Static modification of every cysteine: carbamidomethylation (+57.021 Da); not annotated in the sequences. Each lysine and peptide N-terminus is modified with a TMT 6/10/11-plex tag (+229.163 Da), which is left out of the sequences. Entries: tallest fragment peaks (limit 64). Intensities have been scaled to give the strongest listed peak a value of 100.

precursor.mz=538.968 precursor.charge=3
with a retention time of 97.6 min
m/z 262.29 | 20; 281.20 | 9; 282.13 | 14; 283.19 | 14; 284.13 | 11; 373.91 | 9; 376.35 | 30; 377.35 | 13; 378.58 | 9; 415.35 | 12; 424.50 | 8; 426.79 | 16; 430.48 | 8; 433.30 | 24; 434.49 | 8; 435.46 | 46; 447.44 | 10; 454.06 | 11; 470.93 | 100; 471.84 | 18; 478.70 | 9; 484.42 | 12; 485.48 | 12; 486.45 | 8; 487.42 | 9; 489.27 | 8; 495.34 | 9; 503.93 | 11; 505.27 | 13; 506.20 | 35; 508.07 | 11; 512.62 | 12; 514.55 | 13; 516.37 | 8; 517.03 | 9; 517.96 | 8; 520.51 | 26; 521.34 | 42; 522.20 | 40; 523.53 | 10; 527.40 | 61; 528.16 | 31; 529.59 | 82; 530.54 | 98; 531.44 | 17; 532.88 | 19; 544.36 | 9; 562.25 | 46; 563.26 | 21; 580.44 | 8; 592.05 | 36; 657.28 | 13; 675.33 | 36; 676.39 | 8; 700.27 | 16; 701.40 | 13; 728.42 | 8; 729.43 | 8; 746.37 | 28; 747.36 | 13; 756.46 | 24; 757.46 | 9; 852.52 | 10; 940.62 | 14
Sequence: LQGEVLALEEER
Chance of being right: 99%
Mods: only the fixed ones
Elemental formula: C67[13C]4H120N17[15N]O24
Calculated mass: 1613.8827 Da
Explained intensity: 39%
Bond coverage: 6 of 11
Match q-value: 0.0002
Protein match: Pleckstrin homology-like domain family B member 1 (PHLDB1, Q86UU1)
Neutral mass: 1613.882 Da
Explained peaks: [(373.91, "y6^2"), (430.48, "y7^2"), (433.30, "y3"), (434.49, "y3 isotope"), (435.46, "b6^2"), (470.93, "b7^2"), (527.40, "b8^2"), (544.36, "y9^2"), (562.25, "y4"), (563.26, "y4 isotope"), (592.05, "b9^2"), (657.28, "b4 or y5-H2O"), (675.33, "y5"), (676.39, "y5 isotope"), (746.37, "y6"), (747.36, "y6 isotope"), (756.46, "b5"), (757.46, "b5 isotope"), (940.62, "b7")]

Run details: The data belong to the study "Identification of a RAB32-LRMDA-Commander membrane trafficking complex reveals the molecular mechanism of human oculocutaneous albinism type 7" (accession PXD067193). Species sampled: Homo sapiens. Experimental condition: material: GFP-trap pulldown from cultured cells; treatment: GFP-trap pull-down; method: TMT 10plex, high-pH fractionated, SPS-MS3, Proteome Discoverer result file. For digestion, trypsin was used. Fragmented using CID. MS2 resolution: low (0.5 m/z tolerance).